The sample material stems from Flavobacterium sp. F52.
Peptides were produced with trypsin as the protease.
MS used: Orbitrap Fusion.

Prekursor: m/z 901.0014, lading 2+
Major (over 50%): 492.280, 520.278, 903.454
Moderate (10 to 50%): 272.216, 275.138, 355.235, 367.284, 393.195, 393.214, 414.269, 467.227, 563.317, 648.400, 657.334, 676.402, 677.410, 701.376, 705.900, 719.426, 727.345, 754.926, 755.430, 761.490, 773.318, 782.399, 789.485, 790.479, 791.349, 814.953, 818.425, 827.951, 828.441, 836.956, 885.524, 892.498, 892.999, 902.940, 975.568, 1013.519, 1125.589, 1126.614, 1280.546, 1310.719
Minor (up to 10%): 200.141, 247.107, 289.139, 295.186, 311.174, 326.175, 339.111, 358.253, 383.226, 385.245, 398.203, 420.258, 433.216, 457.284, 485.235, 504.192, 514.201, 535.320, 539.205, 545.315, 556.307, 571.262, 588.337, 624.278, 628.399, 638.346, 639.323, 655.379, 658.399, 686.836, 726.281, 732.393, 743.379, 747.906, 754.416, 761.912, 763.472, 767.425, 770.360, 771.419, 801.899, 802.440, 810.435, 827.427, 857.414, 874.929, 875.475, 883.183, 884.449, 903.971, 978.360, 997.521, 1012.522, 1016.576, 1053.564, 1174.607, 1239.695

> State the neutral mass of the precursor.
Result 1799.988 Da; calc: (m/z − 1.00728) × 2.

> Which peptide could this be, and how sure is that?
KYTVALLNAGLHPEFK 99%

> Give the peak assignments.
275.138 b2-NH3
385.245 internal TVAL
393.214 b3
492.280 b4
520.278 y4
535.320 a5
545.315 b5-H2O
563.317 b5
639.323 y5-H2O
657.334 y5
658.399 b6-H2O
676.402 b6
754.416 b14(2+)
755.430 y14(2+)
761.490 a7
789.485 b7
827.951 b15(2+)
828.441 y15-NH3(2+)
836.956 y15(2+)
885.524 b8-H2O
892.498 parent-NH3(2+)
892.999 parent-NH3(2+) iso1
1012.522 y9
1125.589 y10

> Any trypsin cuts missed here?
1: after K1.

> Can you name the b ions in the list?
b3, b4, b5, b6, b7, b14 and b15.